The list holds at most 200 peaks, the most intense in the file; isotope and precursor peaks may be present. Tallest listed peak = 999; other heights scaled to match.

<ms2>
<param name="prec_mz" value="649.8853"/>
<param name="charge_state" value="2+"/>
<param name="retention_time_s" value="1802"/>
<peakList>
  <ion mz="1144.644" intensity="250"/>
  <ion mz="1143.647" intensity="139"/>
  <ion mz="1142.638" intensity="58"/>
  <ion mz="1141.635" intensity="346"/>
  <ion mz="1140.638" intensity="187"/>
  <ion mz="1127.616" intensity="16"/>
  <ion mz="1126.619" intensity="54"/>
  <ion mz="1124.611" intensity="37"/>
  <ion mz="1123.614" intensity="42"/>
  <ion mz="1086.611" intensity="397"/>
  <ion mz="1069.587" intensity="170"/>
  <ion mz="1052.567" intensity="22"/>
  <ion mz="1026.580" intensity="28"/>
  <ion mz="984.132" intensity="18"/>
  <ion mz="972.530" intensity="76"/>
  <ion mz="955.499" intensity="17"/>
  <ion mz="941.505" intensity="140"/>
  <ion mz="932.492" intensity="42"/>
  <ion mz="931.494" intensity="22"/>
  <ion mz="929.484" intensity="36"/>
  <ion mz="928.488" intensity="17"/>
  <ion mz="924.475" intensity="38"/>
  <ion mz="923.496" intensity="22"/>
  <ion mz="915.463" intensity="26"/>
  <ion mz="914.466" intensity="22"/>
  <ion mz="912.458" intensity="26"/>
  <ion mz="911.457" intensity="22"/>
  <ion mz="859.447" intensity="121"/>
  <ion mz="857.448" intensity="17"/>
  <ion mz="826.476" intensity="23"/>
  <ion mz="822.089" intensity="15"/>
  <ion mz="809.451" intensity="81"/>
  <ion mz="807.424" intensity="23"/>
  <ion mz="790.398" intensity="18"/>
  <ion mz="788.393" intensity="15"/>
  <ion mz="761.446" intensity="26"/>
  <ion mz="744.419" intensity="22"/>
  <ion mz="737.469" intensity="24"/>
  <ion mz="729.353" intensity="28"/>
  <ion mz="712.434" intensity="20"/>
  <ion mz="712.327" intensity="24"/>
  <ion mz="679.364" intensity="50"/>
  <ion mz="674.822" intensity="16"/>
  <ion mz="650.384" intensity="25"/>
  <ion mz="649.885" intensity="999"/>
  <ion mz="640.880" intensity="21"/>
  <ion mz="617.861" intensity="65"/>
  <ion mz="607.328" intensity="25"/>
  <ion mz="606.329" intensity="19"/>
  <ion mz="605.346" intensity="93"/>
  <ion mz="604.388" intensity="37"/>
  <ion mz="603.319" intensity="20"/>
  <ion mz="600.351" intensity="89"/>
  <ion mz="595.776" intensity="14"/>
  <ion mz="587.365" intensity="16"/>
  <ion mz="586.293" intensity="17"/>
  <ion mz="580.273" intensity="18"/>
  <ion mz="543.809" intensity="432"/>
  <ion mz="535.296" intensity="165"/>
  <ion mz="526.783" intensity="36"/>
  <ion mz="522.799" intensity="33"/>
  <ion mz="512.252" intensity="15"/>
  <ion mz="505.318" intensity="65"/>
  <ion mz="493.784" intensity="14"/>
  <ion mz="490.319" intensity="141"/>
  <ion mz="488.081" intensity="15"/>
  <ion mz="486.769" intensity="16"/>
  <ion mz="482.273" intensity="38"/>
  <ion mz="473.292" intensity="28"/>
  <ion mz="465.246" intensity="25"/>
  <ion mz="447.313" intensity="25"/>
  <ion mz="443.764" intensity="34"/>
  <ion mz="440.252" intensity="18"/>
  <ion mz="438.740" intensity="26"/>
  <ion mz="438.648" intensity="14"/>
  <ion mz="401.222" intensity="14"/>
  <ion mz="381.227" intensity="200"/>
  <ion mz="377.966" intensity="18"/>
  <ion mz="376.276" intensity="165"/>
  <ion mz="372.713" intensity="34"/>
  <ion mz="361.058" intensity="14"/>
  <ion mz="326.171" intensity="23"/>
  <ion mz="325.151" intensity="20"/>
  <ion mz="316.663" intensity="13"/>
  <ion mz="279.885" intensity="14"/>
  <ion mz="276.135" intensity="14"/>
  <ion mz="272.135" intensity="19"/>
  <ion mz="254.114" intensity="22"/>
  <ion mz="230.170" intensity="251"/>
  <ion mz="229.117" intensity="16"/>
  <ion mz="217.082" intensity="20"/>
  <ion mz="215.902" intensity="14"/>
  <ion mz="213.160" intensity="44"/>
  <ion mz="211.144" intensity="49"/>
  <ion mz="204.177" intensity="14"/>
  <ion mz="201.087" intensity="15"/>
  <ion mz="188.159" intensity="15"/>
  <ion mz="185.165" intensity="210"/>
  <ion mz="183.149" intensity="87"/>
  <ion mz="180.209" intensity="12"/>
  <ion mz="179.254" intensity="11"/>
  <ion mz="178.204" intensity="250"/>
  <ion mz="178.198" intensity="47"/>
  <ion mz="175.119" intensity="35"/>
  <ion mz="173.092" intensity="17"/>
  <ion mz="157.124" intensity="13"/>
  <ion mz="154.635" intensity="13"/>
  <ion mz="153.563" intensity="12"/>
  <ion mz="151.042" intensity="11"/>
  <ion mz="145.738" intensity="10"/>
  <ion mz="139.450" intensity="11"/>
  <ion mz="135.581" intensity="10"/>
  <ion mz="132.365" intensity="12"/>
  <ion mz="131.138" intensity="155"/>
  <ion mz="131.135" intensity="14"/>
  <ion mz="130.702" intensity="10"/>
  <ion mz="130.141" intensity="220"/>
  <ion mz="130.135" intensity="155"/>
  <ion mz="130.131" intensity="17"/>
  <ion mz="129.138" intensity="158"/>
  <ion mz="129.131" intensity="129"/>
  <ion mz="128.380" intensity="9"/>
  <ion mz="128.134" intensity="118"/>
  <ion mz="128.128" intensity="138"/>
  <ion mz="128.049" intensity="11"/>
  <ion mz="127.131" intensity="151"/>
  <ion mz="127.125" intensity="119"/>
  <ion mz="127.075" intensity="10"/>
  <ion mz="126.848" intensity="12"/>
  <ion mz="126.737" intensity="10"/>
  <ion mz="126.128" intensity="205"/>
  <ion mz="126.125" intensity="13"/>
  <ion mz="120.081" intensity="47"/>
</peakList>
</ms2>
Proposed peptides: {"VIPLDRDNK(tmt)": "high"}
Modified residues: a TMT 6/10/11-plex tag on K9 | Calculated monoisotopic mass: 1297.7557 Da | Precursor mass error: +0.3 ppm | Explained intensity: 64% | From protein: DNA damage-binding protein 1 (Ddb1, Q3U1J4) | Residues: 142-150 | Taxon: Mus musculus | Measured neutral mass: 1297.756 Da | Residues the ladder does not order: P3-L4
Peak labels: 126.125 -> tag reporter, 126.128 -> tag reporter, 127.125 -> tag reporter, 127.131 -> tag reporter, 128.128 -> tag reporter, 128.134 -> tag reporter, 129.131 -> tag reporter, 129.138 -> tag reporter, 130.131 -> tag reporter, 130.135 -> tag reporter, 130.141 -> tag reporter, 131.135 -> tag reporter, 131.138 -> tag reporter, 183.149 -> internal-IP-28, 185.165 -> a2, 211.144 -> internal-IP, 213.160 -> b2, 229.117 -> internal-LD, 230.170 -> tag ion, 272.135 -> internal-DR, 326.171 -> internal-PLD, 372.713 -> y4-17(2+), 376.276 -> y1, 381.227 -> y4(2+), 438.740 -> y5(2+), 473.292 -> y2-17, 482.273 -> internal-PLDR, 486.769 -> y6-17(2+), 490.319 -> y2, 535.296 -> y7-17(2+), 543.809 -> y7(2+), 600.351 -> y8(2+), 605.346 -> y3, 640.880 -> p-18(2+), 649.885 -> p(2+), 650.384 -> p(2+) M+1, 744.419 -> y4-17, 761.446 -> y4, 809.451 -> b7, 859.447 -> y5-17, 923.496 -> b8, 972.530 -> y6-17, 1069.587 -> y7-17, 1086.611 -> y7

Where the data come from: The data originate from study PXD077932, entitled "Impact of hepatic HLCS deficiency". This sample is of Mus musculus origin. Sample details: run type: fraction series; material: liver; genotype: Hlcs floxed; time: 24 h fasted; tmt mix: eGFP-injected control and iCre-injected Hlcs liver knockout; fraction: 15. The proteins underwent trypsin digestion. The peptide ions were fragmented by HCD; the mass spectrometer was Orbitrap Fusion Lumos.